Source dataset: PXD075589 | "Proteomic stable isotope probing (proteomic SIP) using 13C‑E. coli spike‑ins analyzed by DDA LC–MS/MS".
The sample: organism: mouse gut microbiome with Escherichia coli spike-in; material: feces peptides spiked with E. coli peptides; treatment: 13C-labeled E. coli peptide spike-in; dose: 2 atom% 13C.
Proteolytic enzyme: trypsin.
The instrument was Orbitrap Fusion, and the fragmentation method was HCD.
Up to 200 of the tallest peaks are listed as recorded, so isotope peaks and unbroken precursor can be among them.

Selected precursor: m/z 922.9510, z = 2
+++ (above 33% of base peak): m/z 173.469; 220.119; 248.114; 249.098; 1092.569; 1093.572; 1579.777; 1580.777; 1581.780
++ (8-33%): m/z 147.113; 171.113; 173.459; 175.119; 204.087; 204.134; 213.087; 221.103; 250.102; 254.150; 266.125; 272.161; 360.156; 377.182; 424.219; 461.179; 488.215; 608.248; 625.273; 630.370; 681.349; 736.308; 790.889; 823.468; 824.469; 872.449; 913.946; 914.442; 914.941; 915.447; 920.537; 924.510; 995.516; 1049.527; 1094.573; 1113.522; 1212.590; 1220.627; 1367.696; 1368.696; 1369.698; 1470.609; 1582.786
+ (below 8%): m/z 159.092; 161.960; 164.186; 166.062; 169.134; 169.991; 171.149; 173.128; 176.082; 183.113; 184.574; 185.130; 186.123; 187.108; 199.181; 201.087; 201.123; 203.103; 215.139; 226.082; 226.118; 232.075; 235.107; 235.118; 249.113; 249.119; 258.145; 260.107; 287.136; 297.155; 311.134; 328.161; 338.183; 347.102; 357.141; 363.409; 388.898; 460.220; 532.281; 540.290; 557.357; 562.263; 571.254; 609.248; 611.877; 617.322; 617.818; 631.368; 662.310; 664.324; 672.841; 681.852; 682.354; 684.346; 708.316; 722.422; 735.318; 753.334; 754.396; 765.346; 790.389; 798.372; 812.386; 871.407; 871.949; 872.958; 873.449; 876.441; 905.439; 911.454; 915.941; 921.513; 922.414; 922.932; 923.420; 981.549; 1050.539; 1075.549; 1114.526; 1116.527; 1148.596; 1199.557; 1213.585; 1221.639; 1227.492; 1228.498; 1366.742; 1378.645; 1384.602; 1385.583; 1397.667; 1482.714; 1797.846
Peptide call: QHPDFQPGDTITVAYR
Certainty: 99%
Modifications: none
Monoisotopic mass: 1843.8853 Da
Error: +1.2 ppm
Intensity explained: 61%
Precursor neutral mass: 1843.887 Da
Interpreted peaks: internal VA at 171.113, internal TV-CO at 173.128, y1 at 175.119, internal TV-H2O at 183.113, internal TV at 201.123, internal PD at 213.087, internal TI at 215.139, internal QP at 226.118, internal AY at 235.107, internal HP at 235.118, b2-H2O at 248.114, b2-NH3 at 249.098, b2-H2O isotope at 249.119, b2-NH3 isotope at 250.102, internal TVA-H2O at 254.150, b2 at 266.125, internal TVA at 272.161, y2 at 338.183, internal PDF at 360.156, b4-NH3 at 461.179, internal PDFQ at 488.215, b5-NH3 at 608.248, b5-NH3 isotope at 609.248, b5 at 625.273, y12++ at 684.346, y6 at 722.422, b6-H2O at 735.318, b6-NH3 at 736.308, b6 at 753.334, y14++ at 790.389, y14++ isotope at 790.889, y7 at 823.468, y7 isotope at 824.469, parent-H2O++ at 913.946, parent-NH3++ at 914.442, parent-NH3++ isotope at 914.941, parent-NH3++ 2nd isotope at 915.447, parent-NH3++ 3rd isotope at 915.941, y9 at 995.516, y10-NH3 at 1075.549, y10 at 1092.569, y10 isotope at 1093.572, y10 2nd isotope at 1094.573, y11 at 1220.627, y11 isotope at 1221.639, y12 at 1367.696, y12 isotope at 1368.696, y12 2nd isotope at 1369.698, y13 at 1482.714, y14 at 1579.777, y14 isotope at 1580.777, y14 2nd isotope at 1581.780, y14 3rd isotope at 1582.786
Probably co-isolated: ADC[+57.0215]TGQVSDINLM[+15.9949]GYGK (2+, m/z 922.91): y1 at 147.113, y2 at 204.134, b3 at 347.102, y4 at 424.219, y5 at 571.254, y10 at 1113.522, y11 at 1212.590, y13 at 1397.667